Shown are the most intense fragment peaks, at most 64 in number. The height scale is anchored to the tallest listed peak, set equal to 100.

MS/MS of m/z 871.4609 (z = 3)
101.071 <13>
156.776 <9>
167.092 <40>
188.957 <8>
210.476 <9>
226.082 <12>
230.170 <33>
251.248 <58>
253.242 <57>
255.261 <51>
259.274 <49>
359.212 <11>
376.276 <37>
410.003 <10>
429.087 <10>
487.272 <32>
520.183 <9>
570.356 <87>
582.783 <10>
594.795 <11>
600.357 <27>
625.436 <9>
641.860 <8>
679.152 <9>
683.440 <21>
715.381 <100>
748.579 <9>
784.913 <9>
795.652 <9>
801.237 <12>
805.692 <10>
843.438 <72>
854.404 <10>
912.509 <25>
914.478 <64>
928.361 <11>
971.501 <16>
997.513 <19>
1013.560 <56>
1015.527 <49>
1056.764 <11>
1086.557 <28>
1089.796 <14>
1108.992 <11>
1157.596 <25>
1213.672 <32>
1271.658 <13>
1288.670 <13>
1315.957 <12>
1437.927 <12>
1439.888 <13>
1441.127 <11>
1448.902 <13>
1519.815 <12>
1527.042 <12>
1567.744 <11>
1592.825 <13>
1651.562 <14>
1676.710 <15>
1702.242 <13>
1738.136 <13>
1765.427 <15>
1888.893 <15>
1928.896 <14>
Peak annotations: y1 +K[+229.1629] at 376.28 | y2 +H[+57.0215] at 570.36 | y3 +I at 683.44 | y5 +ND at 912.51 | y6 +T at 1013.56 | y8 +SL at 1213.67 | b1 +[+229.1629]-E at 359.21 | b2 +Q at 487.27 | b3 +L at 600.36 | b4 +D at 715.38 | b5 +Q at 843.44 | b6 +A at 914.48 | b7 +T at 1015.53 | b8 +A at 1086.56 | b9 +A at 1157.60 | b7-H2O at 997.51 | imm. Q at 101.07 | whole tag at 230.17
Best candidate: [+229.1629]-EQLDQATAANQSLTNDIH[+57.0215]K[+229.1629] 0.90
Mods: a TMT 6/10/11-plex tag on the N-terminus, carbamidomethylation on H18 and a TMT 6/10/11-plex tag on K19
Formula: C104[13C]8H184N30[15N]2O39
Calculated mass: 2611.3608 Da
Precursor mass error: +0.0 ppm
Intensity explained: 50%
Bonds covered: 15 of 18
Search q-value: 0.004
Observed mass: 2611.361 Da
Order not fixed by the main ion series: N10-Q11, S12-L13, N15-D16

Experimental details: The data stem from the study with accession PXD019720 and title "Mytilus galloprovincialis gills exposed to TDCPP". The sample material stems from Mytilus galloprovincialis. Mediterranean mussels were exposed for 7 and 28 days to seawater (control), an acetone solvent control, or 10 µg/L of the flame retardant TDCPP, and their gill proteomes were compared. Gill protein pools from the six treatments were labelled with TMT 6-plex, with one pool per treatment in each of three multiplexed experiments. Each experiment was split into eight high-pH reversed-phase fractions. Experimental condition: run type: fraction series; material: gills; mixed conditions: control, solvent control (acetone) and TDCPP 10 µg/L at 7 and 28 days; extract: high pH reversed-phase peptide fraction; fraction: fraction 3. Enzymatic digestion was performed using trypsin. Mass spectrometer: LTQ Orbitrap Elite.